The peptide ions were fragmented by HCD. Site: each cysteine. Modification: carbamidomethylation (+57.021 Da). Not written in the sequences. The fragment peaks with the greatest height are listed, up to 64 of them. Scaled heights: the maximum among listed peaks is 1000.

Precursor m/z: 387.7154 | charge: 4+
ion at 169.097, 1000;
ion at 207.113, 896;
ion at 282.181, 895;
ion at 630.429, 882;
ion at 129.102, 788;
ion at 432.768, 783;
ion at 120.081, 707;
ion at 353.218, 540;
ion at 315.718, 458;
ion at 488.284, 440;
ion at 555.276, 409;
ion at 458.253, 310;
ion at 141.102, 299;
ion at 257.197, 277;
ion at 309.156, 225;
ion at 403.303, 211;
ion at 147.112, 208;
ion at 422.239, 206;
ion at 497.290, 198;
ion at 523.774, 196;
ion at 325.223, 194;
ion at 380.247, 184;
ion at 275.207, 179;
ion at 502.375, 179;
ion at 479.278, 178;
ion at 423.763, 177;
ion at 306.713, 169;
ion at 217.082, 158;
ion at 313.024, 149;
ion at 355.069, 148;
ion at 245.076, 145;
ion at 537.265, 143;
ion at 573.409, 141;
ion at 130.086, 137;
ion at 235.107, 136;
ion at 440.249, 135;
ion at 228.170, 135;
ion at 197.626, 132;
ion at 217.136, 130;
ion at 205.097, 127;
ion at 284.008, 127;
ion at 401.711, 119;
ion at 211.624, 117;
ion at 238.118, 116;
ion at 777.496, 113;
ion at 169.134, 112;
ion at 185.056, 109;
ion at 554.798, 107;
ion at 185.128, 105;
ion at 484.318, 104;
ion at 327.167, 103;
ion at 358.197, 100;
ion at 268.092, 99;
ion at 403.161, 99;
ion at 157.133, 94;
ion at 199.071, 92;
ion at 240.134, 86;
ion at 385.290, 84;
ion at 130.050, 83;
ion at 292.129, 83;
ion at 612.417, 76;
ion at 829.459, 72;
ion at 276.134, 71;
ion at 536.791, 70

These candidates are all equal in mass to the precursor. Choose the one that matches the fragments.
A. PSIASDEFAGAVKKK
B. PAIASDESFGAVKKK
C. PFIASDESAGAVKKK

Answer: B
The matched b and y ions number 7 for A, 16 for B and 7 for C.

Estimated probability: 99%
Ions assigned:
imm F: 120.081
y(1)-H2O: 129.102
y(1)-NH3: 130.086
a(2): 141.102
y(1): 147.112
int. AI-CO: 157.133
b(2): 169.097
int. AI: 185.128
int. ES-H2O: 199.071
int. FG: 205.097
int. SF-CO: 207.113
int. ES: 217.082
int. VK: 228.170
int. SF: 235.107
int. DE: 245.076
y(2)-H2O: 257.197
y(2): 275.207
int. FGA: 276.134
b(3): 282.181
int. SFG: 292.129
y(6)++: 315.718
a(4): 325.223
b(4): 353.218
y(3)-H2O: 385.290
y(3): 403.303
b(5)-H2O: 422.239
y(8)-H2O++: 423.763
y(8)++: 432.768
b(5): 440.249
y(9)-H2O++: 488.284
y(9)++: 497.290
y(4): 502.375
b(6)-H2O: 537.265
y(10)++: 554.798
b(6): 555.276
y(5): 573.409
y(6): 630.429
y(7): 777.496